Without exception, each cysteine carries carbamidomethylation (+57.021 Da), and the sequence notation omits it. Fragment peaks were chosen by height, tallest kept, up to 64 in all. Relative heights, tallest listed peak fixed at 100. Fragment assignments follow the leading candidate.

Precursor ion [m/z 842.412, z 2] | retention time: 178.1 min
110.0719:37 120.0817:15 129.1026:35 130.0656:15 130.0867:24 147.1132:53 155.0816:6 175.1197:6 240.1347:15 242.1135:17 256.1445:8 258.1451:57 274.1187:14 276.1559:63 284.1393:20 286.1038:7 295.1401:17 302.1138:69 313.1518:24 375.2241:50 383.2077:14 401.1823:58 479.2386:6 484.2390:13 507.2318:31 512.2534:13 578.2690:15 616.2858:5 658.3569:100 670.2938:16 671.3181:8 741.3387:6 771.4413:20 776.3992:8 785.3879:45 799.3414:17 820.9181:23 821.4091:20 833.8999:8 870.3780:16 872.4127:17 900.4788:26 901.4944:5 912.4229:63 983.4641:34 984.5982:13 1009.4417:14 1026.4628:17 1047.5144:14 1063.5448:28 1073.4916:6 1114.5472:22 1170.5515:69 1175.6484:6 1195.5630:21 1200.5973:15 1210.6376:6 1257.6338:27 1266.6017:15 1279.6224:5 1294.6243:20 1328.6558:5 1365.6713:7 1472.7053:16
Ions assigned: y5 at 658.3569, y2 at 276.1559, y2-H2O at 258.1451, y1 at 147.1132, y3 at 375.2241, y14^2 at 785.3879, Imm-H at 110.0719, y1-H2O at 129.1026, internal-PGSAGH at 507.2318, y8 at 1063.5448, y10 at 1257.6338, y7 at 900.4788, internal-PGSA at 313.1518, y1-NH3 at 130.0867, internal-PW at 284.1393, y6 at 771.4413, internal-PGS at 242.1135, b10 at 1026.4628, y13 at 1472.7053, y9 at 1200.5973, internal-PWV at 383.2077, internal-PWVE at 512.2534, internal-PW-CO at 256.1445, parent-NH3^2 at 833.8999, internal-PG at 155.0816, y11 at 1328.6558
Peptide candidates: {"(+43.01)-APGSAGHYELPWVEK": "99%"}
Modifications: carbamylation on the N-terminus
Chemical formula: C77H110N20O23
Bonds covered: 12 of 14
Precursor neutral mass: 1682.809 Da

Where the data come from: Source species: Homo sapiens. The sample: strain: HEK293T; material: cells; method: Q Exactive, data-dependent MS/MS. The digesting enzyme was trypsin. The peptide ions were fragmented by HCD.